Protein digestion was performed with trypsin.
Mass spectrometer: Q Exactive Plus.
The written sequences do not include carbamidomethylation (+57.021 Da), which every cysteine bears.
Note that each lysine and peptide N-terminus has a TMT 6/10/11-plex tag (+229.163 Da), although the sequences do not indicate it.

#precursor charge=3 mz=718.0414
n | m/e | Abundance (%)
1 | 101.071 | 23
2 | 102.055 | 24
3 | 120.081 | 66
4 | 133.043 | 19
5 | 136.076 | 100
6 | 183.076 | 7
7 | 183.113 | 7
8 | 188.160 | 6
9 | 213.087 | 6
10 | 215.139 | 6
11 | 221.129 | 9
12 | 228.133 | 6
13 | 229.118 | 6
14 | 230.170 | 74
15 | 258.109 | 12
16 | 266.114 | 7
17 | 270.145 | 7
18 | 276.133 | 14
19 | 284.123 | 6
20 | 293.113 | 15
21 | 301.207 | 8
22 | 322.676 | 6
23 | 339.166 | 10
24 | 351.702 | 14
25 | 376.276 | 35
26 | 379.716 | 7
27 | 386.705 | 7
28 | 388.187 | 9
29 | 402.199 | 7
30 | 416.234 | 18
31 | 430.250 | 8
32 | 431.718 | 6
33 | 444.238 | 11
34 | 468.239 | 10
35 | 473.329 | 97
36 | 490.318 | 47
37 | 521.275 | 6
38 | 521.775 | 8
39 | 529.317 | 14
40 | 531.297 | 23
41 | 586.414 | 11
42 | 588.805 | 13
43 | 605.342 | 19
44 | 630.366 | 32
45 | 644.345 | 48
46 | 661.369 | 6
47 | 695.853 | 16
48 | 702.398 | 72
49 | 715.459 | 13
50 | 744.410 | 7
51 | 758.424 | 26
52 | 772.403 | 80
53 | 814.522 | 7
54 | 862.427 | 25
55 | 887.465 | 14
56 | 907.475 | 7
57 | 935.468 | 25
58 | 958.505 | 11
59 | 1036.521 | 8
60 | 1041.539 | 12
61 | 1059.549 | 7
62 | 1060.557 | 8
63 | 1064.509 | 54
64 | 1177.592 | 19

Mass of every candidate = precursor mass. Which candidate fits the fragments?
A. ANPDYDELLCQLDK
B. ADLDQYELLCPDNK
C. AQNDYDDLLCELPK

The answer is B, ADLDQYELLCPDNK.

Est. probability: 0.99
Identified fragments: 376.28 y(1) +K, 490.32 y(2) +N, 605.34 y(3) +D, 702.40 y(4) +P, 351.70 y(4)++, 862.43 y(5) +C, 431.72 y(5)++, 301.21 b(1) +A, 416.23 b(2) +D, 529.32 b(3) +L, 644.35 b(4) +D, 772.40 b(5) +Q, 935.47 b(6) +Y, 1064.51 b(7) +E, 1177.59 b(8) +L, 744.41 a(5), 907.48 a(6), 1036.52 a(7), 213.09 internal PD, 229.12 internal DL, 293.11 internal YE, 101.07 imm. Q, 102.06 imm. E, 133.04 imm. C(cam), 136.08 imm. Y, 230.17 whole tag
Apparently also in the isolation window: AETVQEATFQVELPK [z=3] - 430.25 b(2), 473.33 y(2), 531.30 b(3), 586.41 y(3), 630.37 b(4), 715.46 y(4), 758.42 b(5), 814.52 y(5), 887.47 b(6), 958.51 b(7), 1059.55 b(8)